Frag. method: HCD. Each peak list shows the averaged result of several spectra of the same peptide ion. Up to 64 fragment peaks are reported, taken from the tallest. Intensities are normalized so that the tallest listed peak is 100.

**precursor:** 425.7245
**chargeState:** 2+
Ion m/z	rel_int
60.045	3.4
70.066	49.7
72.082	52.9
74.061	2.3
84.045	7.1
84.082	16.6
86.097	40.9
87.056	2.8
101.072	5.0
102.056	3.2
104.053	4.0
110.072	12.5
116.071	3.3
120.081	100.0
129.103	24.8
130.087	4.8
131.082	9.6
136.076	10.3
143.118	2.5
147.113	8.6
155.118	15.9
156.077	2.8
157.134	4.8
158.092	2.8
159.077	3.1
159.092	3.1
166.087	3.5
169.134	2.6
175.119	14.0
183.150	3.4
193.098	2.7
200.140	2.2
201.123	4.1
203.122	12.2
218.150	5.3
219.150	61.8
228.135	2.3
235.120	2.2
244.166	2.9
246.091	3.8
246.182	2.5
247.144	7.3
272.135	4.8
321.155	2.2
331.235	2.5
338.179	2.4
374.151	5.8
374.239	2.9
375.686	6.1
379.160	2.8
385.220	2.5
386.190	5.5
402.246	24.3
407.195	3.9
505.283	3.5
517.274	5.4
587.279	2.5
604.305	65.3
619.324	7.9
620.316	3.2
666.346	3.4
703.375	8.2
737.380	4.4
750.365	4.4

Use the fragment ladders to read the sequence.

The precursor sits at m/z 425.7245 with charge 2+, so the neutral mass is 849.434 Da.

y series (read from the C-terminus; start 19.018, water plus a proton):
y1 175.119: +156.101 = R
y3 402.246: +227.127 = tentatively A + R, or L/I + N, or Q + V, order unknown
y4 517.274: +115.028 = D
y5 604.305: +87.031 = S
y6 703.375: +99.070 = V
Taking the last y ion from MH+ leaves 147.07 = F

Result: FVSD(227.127 Da)R, incomplete where a mass is shown.

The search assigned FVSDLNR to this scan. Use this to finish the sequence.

- LN: calculated 227.127, observed 227.127
Whole peptide: calculated 849.434 Da, measured 849.434.

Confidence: 99%
Peak assignments: 60.045 [imm(S)]; 72.082 [imm(V)]; 86.097 [imm(L/I)]; 87.056 [imm(N)]; 120.081 [imm(F)]; 158.092 [y1-NH3]; 175.119 [y1]; 200.140 [int. LN-CO]; 219.150 [a2]; 228.135 [int. LN]; 247.144 [b2]; 272.135 [y2-NH3]; 385.220 [y3-NH3]; 402.246 [y3]; 517.274 [y4]; 587.279 [y5-NH3]; 604.305 [y5]; 703.375 [y6]